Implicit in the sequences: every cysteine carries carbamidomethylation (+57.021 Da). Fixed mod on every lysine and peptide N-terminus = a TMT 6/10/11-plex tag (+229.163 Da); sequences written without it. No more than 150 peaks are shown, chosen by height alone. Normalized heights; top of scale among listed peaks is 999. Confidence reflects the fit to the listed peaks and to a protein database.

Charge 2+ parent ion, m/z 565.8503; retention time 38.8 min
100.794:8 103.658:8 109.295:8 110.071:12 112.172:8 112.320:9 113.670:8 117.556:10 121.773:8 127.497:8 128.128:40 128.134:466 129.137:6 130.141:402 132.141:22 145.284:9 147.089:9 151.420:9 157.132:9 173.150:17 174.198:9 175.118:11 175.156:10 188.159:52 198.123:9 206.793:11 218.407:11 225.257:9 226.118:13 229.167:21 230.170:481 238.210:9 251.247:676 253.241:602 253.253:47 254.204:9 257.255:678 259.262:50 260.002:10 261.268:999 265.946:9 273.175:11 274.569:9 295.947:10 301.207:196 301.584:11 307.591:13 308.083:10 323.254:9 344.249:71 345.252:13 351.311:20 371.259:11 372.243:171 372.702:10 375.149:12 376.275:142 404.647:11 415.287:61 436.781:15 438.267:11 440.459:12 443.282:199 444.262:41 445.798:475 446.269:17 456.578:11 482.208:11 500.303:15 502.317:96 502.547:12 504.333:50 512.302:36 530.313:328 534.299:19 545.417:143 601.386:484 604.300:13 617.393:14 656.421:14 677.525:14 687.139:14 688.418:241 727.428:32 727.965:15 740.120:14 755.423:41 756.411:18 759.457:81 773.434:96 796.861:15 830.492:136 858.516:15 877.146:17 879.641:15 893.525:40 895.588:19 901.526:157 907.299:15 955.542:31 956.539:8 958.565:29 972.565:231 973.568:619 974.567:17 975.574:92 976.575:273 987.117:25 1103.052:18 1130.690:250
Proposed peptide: AAASPQK
Match confidence: almost certain
PTMs: only the fixed ones
Molecular formula: C44[13C]8H89N11[15N]2O14
Calculated monoisotopic mass: 1129.6861 Da
Share of listed intensity explained: 39%
Cleavages seen: 6 of 6
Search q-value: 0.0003
From protein: Nucleolin (MGAL_10B047439, A0A8B6EPX2)
Observed mass: 1129.686 Da
Order taken from the database: none
Fragment ions:
reporter ion 128.128
reporter ion 128.134
reporter ion 129.137
reporter ion 130.141
cleaved tag 230.170
b1 301.207
a2 344.249
a2 isotope 345.252
b2 372.243
y1 376.275
a3 415.287
b3 443.282
a4 502.317
y2 504.333
b4-H2O 512.302
b4 530.313
y3 601.386
y4 688.418
a6 727.428
b6 755.423
y5 759.457
y6 830.492
precursor 1130.690

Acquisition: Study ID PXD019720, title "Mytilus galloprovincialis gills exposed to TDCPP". The biological source of the sample is Mytilus galloprovincialis. The sample: run type: fraction series; material: gills; mixed conditions: control, solvent control (acetone) and TDCPP 10 µg/L at 7 and 28 days; extract: high pH reversed-phase peptide fraction; fraction: fraction 5. Proteolysis was carried out with trypsin. MS/MS acquired on LTQ Orbitrap Elite.